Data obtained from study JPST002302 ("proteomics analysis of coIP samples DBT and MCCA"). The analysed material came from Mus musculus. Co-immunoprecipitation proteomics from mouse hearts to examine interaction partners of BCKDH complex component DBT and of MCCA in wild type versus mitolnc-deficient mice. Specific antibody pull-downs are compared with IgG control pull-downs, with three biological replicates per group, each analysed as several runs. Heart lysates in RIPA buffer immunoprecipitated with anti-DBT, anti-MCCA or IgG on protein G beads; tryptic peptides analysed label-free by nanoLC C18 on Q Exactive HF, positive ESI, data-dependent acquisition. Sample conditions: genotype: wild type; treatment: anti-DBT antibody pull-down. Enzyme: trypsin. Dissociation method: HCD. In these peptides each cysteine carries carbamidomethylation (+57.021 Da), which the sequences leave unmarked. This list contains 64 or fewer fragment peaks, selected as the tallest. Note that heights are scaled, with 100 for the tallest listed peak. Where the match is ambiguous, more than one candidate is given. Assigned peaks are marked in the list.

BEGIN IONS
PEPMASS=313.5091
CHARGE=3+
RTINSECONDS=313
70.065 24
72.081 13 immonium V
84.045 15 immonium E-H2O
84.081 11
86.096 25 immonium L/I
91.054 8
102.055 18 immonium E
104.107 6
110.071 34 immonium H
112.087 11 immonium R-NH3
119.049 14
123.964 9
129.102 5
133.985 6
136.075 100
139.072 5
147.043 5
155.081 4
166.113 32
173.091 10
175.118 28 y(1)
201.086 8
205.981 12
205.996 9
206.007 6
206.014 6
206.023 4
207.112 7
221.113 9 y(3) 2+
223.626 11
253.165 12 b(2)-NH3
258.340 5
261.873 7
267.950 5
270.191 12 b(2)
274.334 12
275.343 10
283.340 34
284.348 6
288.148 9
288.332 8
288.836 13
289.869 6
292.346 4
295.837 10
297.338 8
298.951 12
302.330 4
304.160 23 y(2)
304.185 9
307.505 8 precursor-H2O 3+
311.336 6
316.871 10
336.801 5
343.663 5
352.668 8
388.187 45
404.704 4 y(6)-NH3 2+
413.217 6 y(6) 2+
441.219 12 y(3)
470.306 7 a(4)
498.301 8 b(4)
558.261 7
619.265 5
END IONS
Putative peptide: LRVEHER (prob. 99%)
Calculated monoisotopic mass: 937.5094 Da; Share of listed intensity explained: 31%; Backbone bonds with an ion: 5 of 6; Order not fixed by the main ion series: V3-E4